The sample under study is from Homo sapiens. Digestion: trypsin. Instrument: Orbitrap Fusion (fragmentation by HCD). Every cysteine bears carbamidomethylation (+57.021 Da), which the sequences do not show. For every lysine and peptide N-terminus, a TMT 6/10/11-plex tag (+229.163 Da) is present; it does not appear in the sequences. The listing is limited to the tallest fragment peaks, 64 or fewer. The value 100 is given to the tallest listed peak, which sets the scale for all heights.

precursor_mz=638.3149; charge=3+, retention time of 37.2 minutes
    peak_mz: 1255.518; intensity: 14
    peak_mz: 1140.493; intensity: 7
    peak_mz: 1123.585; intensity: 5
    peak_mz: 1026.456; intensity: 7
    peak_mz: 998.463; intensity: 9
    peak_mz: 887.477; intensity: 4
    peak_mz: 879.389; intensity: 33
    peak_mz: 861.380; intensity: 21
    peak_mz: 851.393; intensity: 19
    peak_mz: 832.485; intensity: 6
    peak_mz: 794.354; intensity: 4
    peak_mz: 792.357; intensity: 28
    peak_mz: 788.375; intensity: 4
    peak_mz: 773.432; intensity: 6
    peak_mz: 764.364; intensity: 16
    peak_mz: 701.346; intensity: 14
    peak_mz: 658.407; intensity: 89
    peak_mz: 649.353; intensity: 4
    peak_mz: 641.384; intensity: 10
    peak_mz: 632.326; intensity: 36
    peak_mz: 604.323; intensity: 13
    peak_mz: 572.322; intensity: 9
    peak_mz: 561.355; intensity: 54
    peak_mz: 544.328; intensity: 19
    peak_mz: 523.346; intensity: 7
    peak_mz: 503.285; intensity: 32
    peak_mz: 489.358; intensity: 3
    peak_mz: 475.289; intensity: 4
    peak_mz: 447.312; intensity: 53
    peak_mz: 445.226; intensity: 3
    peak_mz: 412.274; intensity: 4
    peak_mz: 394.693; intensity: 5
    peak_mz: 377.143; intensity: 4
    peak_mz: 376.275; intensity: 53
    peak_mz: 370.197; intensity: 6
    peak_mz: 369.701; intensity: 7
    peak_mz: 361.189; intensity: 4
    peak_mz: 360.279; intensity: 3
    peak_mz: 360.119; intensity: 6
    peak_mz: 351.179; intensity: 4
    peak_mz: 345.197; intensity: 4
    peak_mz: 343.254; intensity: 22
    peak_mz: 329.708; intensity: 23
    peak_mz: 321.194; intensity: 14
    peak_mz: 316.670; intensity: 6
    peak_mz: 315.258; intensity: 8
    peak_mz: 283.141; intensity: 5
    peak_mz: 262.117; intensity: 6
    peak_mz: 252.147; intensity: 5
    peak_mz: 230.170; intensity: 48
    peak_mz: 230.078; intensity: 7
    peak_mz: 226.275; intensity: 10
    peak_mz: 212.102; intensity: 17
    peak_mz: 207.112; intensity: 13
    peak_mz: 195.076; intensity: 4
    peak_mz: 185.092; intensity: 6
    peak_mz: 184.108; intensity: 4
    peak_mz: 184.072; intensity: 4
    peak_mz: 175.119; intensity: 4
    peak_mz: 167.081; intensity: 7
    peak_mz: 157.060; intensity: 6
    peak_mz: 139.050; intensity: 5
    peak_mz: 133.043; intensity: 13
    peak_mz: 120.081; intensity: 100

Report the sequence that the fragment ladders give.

Precursor neutral mass is 1911.923 Da (m/z 638.3149, charge state 3+).

y ladder (C-terminus first), start = water + proton (19.018):
y1 376.275: +357.257 = K(+229.16)
y2 447.312: +71.037 = A
y3 561.355: +114.043 = N
y4 658.407: +97.052 = P
y5 773.432: +115.025 = D
y6 887.477: +114.045 = N
From the end of the y ladder to the whole peptide (MH+): 1025.45 = residues left unassigned

Start at 1.007 (a proton) and follow the b series from the N-terminus:
b1 343.254: +342.247 = L/I with the terminal +229.16
b2 503.285: +160.031 = C(+57.02)
b3 632.326: +129.041 = E
b4 792.357: +160.031 = C(+57.02)
b5 879.389: +87.032 = S
b6 1026.456: +147.067 = F
b7 1140.493: +114.037 = N
b8 1255.518: +115.025 = D

matched_peptide = LCECSFNDPNAK; calculated_mass = 1911.922 Da. Telling L from I takes more than these masses.

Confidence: very high
What each peak is:
120.08: imm F
658.41: y4
561.36: y3
376.28: y1
447.31: y2
230.17: cleaved tag
632.33: b3
879.39: b5
503.29: b2
792.36: b4
329.71: y4^2
343.25: b1
861.38: b5-18
851.39: a5
544.33: y3-17
212.10: int PN
764.36: a4
321.19: y4-17^2
1255.52: b8
133.04: imm C(cam)
641.38: y4-17
998.46: a6
315.26: a1
1026.46: b6
1140.49: b7
230.08: int ND
773.43: y5
262.12: int FN
283.14: int PNA
184.11: int PN-28
377.14: int FND
887.48: y6
475.29: a2